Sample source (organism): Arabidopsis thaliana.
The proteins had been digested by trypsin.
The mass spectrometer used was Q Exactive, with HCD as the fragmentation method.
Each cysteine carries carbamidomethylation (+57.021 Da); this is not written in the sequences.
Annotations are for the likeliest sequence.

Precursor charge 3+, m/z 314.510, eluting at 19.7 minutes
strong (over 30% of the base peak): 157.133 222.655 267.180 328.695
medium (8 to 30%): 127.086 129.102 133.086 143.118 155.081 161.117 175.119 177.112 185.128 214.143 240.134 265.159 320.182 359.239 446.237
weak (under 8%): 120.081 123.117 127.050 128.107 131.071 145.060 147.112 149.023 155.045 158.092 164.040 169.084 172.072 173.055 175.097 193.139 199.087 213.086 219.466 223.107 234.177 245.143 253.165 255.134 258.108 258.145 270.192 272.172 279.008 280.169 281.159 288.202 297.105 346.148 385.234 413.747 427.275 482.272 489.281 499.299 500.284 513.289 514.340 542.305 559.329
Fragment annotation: y1 175.119; y3++ 222.655; y4 559.329; y4++ 280.169; y5++ 328.695; y5+++ 219.466; y6++ 385.234; y7++ 413.747; b2 173.055; y1-NH3 158.092; y3-NH3 427.275; y3-NH3++ 214.143; y4-NH3 542.305; y5-NH3++ 320.182; b2-H2O 155.045; a2 145.060; a3 258.145; internal-PD 213.086; internal-LR 270.192; internal-PDLR 482.272
Likeliest peptide: DGIPDLRR (0.99)
Modifications: none
Bonds covered: 6 of 7